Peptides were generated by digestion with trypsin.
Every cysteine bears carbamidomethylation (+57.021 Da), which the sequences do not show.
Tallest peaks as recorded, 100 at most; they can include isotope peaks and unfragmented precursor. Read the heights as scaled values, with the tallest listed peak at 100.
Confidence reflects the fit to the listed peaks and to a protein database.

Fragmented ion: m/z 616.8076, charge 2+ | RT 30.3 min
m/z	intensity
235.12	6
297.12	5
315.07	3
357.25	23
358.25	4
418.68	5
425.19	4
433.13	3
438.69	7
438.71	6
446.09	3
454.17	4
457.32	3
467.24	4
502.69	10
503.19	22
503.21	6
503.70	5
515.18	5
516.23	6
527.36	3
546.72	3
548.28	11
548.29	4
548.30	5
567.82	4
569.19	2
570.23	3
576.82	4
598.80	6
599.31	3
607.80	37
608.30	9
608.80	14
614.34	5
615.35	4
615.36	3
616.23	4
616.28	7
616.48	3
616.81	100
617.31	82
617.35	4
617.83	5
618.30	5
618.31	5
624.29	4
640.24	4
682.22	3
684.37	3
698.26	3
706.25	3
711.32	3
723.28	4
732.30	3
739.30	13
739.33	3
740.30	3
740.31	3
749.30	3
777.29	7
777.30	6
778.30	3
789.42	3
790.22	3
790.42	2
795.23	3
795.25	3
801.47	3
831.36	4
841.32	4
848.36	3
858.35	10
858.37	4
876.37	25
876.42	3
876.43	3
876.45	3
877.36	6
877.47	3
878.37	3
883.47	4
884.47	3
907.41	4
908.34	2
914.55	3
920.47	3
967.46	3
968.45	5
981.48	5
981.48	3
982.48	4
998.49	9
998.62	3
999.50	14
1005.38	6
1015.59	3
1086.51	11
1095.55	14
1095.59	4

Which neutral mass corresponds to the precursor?
Multiplying (m/z − 1.00728) by 2 gives a neutral mass of 1231.601 Da.

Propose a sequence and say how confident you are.
1) HPDIY(+79.97)AVPIK | confident, 99%

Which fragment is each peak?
[(616.81, "p(2+)"), (617.31, "p(2+) isotope"), (607.80, "p-18(2+)"), (876.37, "b7"), (357.25, "y3"), (1095.55, "y9"), (739.30, "internal-PDIY(+79.97)AV"), (548.28, "y9(2+)"), (1086.51, "b9"), (858.35, "b7-18"), (998.49, "y8"), (608.30, "p-18(2+) isotope"), (438.69, "b7(2+)"), (235.12, "b2"), (777.30, "b6"), (981.48, "y8-17"), (567.82, "p-98(2+)"), (640.24, "internal-PDIY(+79.97)A"), (358.25, "y3 isotope"), (982.48, "y8-17 isotope"), (883.47, "y7"), (706.25, "b5"), (778.30, "b6 isotope"), (527.36, "y5"), (749.30, "a6"), (740.31, "internal-PDIY(+79.97)AV isotope")]

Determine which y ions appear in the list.
y3, y5, y7, y8 and y9.

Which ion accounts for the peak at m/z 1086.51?
The signal at m/z 1086.51 is annotated b9: the first 9 residues (HPDIYAVPI), charge 1+.

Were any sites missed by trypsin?
None.

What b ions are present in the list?
b2, b5, b6, b7 and b9.